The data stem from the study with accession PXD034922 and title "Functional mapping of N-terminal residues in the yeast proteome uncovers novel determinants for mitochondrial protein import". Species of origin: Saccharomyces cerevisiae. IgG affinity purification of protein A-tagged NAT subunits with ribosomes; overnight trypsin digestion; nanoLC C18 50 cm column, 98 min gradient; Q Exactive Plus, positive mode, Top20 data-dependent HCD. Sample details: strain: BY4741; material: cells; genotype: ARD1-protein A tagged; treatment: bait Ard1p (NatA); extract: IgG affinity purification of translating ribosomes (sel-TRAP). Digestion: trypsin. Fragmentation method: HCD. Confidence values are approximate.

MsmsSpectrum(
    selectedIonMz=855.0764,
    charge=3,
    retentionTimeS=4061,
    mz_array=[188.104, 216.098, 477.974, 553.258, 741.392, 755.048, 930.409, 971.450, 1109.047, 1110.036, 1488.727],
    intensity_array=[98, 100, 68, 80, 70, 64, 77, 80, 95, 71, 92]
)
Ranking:
- NTMSDIDNALLEFKDDSIGPPDR, 60%
Annotated peaks: a2 at 188.104 | b2 at 216.098 | y7 at 741.392 | y9 at 971.450 | y20^2 at 1109.047 | y13 at 1488.727